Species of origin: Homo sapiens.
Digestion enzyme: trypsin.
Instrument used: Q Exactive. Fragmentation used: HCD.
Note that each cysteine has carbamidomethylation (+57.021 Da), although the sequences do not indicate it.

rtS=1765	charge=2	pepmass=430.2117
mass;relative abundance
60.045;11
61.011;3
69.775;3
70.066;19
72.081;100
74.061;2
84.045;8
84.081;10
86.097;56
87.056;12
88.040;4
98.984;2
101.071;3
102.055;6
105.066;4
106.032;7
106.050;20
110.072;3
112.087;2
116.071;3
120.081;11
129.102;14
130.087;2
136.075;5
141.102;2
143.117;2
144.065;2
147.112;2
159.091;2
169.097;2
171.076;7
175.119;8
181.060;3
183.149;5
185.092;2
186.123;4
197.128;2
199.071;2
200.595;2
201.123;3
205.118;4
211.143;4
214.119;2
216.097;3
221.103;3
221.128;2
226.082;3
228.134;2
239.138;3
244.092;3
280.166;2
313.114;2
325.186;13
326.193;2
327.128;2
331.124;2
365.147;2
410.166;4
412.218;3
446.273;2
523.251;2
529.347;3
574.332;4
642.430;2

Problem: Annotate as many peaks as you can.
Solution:
ion	m/z
imm(S)	60.045
imm(P)	70.066
imm(V)	72.081
imm(E-18)	84.045
imm(L/I)	86.097
imm(N)	87.056
y1-18	88.040
a1	102.055
y1	106.050
internal-PL-28	183.149
internal-SP	185.092
internal-NV-28	186.123
y2	205.118
internal-PL	211.143
internal-NV	214.119
a2	216.097
b2-18	226.082
internal-LN	228.134
b2	244.092
b3-18	313.114
internal-PLN	325.186
b3	331.124
b4-18	410.166
internal-NSPL	412.218
b5-18	523.251

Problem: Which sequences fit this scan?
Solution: ENSPLNVS
Confidence: 95%
Alternative assignments: none close

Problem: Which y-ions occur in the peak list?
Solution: y1 and y2.

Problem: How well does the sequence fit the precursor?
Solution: From the calculated m/z, 430.2114, an error of +0.6 ppm follows.

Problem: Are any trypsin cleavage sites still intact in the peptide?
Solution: No site was missed.

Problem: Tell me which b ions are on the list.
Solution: b2 and b3.